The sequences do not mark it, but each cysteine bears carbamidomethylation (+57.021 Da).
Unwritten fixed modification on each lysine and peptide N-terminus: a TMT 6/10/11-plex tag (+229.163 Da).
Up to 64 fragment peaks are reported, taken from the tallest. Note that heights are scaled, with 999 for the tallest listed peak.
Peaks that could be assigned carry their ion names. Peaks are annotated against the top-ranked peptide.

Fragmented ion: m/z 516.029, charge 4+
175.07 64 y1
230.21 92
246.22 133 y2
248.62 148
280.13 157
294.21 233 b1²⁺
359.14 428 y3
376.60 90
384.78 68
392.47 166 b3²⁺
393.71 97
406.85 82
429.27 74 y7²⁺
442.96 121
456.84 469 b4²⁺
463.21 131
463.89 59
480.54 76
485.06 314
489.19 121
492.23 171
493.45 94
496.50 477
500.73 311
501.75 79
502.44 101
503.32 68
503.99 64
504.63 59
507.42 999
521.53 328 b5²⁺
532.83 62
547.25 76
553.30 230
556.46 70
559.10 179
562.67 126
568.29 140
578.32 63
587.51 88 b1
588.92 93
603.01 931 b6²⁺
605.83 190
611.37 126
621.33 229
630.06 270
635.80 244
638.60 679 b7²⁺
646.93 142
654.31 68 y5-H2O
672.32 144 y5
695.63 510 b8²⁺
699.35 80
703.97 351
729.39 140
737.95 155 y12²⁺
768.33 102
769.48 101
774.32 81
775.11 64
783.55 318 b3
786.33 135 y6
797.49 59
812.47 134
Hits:
#1 KPVEEYANCH(ox)LAR (0.90)
Modified residues: oxidation on H10 | Share of listed intensity explained: 40% | Bonds covered: 10 of 12 | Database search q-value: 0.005 | From protein: Serotransferrin (TF, P02787) | Taxon: Homo sapiens | Neutral mass: 2060.087 Da | Order not shown by the fragments: P2-V3, C9-H10

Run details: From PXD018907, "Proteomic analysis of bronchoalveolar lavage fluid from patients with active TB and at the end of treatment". The sample was sourced from Homo sapiens. The sample: material: bronchoalveolar lavage fluid supernatant; mixed groups: active TB pretreatment and end of treatment in one TMT set; extract: albumin and IgG depleted, C18 StageTip fractionated peptides; fraction: fraction 8. The peptides come from proteins digested with trypsin. Acquisition: CID on Orbitrap Fusion Lumos. Expect fragment mass errors of up to 0.5 m/z.